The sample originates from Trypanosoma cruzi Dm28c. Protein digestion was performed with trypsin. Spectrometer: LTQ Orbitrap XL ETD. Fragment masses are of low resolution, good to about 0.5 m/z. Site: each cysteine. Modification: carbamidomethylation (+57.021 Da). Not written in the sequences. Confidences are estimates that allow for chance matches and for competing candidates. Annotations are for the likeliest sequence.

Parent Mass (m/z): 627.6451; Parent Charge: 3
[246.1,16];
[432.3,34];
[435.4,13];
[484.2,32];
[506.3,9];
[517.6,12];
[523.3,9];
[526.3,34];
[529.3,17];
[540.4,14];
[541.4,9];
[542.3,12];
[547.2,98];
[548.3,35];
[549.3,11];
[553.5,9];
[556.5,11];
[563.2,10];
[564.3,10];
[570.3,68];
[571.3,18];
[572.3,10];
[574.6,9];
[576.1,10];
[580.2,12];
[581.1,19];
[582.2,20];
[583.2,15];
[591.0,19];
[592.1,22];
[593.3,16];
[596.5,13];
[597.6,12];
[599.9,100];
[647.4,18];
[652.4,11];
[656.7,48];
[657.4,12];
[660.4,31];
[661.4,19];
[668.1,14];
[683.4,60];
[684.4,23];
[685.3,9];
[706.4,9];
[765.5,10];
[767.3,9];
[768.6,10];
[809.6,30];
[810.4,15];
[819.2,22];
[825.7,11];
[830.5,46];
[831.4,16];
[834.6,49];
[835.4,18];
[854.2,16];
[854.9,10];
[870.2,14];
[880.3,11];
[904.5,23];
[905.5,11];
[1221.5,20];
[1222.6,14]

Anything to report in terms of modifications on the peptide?
No modification to report.

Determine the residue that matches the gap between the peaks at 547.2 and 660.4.
Difference 113.2, in line with leucine or isoleucine (L/I) (residue mass 113.1).

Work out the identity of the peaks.
y2 246.1
y4 432.3
y9 2+ 526.3
y5-H2O 529.3
a6 542.3
y5 547.2
y5 iso1 548.3
b6 570.3
b6 iso1 571.3
y10-H2O 2+ 591.0
y10 2+ 599.9
y11 2+ 656.7
y6 660.4
b12 2+ 668.1
b7 683.4
b7 iso1 684.4
b15-H2O 2+ 809.6
b8 830.5
b8 iso1 831.4
y14 2+ 834.6
b16 2+ 854.2
y15 2+ 870.2
y8 904.5

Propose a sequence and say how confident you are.
1. AAAPCVLFFDELDSVAR - 99%

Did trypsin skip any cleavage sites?
It has none.

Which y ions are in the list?
y2, y4, y5, y6, y8, y9, y10, y11, y14 and y15.